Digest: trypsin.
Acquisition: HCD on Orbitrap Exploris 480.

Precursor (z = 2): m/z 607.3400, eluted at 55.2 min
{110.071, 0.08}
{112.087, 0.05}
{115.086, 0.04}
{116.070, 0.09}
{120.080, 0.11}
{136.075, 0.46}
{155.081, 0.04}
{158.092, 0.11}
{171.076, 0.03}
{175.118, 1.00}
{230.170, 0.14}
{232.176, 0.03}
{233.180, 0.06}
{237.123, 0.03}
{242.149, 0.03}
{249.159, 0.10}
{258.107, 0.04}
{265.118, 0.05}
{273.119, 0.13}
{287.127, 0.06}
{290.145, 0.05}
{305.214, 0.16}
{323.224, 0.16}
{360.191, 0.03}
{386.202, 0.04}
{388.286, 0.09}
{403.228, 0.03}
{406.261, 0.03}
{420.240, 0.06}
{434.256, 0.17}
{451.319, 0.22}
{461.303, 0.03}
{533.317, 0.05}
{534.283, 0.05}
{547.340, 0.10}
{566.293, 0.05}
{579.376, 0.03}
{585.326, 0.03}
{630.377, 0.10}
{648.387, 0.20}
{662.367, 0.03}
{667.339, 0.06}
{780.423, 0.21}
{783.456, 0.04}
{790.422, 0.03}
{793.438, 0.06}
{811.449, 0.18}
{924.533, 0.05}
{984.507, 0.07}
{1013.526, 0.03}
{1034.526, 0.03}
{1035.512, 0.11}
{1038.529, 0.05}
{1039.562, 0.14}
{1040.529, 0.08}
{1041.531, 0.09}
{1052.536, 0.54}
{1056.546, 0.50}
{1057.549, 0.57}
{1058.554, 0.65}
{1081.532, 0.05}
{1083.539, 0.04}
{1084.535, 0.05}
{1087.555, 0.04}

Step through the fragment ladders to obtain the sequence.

The precursor sits at m/z 607.3400 with charge 2+, so the neutral mass is 1212.665 Da.

The y-ion series, read from the C-terminus, with a start of 19.018 (water plus a proton):
y1 175.118: +156.100 = R
y2 290.145: +115.027 = possibly D
y3 403.228: +113.083 = L/I
y4 566.293: +163.065 = Y
y5 667.339: +101.046 = T
y6 780.423: +113.084 = L/I
Remainder from the last y ion to MH+: 433.25 = E with the terminal +304.21

Starting from a proton (1.007), the b series reads from the N-terminus:
b1 434.256: +433.249 = E with the terminal +304.21
b2 547.340: +113.084 = L/I
b3 648.387: +101.047 = T
b4 811.449: +163.062 = Y
b5 924.533: +113.084 = L/I
b6 1039.562: +115.029 = possibly D
What remains between the final b ion and the whole peptide (MH+, less water)? 156.10 = R

What the steps support is (tmtpro)-ELTYL(115.029 Da)R; they leave the rest open. I and L are not distinguished.

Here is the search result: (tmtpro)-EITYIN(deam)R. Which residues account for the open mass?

- N(deam): calculated 115.027, observed 115.029
Calculated mass 1212.667 Da; observed 1212.665 Da.

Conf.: confident, 99%
Interpreted peaks:
y1+: 175.118
Imm-Y: 136.075
y6+: 780.423
b3+: 648.387
b4+: 811.449
b1+: 434.256
intact tag: 305.214
b6+: 1039.562
y2-NH3+: 273.119
y1-NH3+: 158.092
b3-H2O+: 630.377
b2+: 547.340
b4-H2O+: 793.438
y5+: 667.339
y4+: 566.293
Imm-R-NH3: 112.087
y2+: 290.145
b5+: 924.533
a4+: 783.456
y3-NH3+: 386.202
a1+: 406.261
y3+: 403.228